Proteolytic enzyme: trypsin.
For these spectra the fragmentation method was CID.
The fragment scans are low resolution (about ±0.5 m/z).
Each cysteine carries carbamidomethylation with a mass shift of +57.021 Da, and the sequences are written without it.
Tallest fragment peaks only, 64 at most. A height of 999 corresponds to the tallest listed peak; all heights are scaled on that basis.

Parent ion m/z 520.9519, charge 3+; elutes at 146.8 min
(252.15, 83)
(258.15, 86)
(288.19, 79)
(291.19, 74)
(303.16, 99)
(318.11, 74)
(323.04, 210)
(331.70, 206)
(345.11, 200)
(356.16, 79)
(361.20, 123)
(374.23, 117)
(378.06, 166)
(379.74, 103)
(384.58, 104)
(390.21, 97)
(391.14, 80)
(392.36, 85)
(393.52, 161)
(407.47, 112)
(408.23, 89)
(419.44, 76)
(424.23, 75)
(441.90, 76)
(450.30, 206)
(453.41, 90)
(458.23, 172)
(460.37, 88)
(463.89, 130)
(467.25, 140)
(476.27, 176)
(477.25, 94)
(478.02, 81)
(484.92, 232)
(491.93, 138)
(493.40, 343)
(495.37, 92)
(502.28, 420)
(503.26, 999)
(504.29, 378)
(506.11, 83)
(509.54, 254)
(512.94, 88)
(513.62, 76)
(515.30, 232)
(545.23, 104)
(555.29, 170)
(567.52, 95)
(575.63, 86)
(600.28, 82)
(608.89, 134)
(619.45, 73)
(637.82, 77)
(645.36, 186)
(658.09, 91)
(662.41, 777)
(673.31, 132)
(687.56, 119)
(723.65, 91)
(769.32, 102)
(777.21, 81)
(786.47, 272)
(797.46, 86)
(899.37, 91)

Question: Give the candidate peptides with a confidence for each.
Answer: DNSLENLLFGLGIR
Reliability: 99%
Alternatives: none found

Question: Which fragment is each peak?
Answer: [(662.41, "y6"), (502.28, "y9++"), (786.47, "b7"), (515.30, "y5"), (450.30, "b8++"), (345.11, "y3"), (645.36, "y6-NH3 or a6"), (458.23, "y4"), (608.89, "b11++"), (673.31, "b6"), (723.65, "y13++"), (899.37, "b8"), (288.19, "y2"), (637.82, "b12++")]

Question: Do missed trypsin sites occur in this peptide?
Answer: It has none.

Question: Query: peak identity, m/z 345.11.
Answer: That's y3 at m/z 345.11, in other words the last 3 residues (GIR), charge 1+.

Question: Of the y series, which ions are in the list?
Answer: y2, y3, y4, y5, y6, y9 and y13.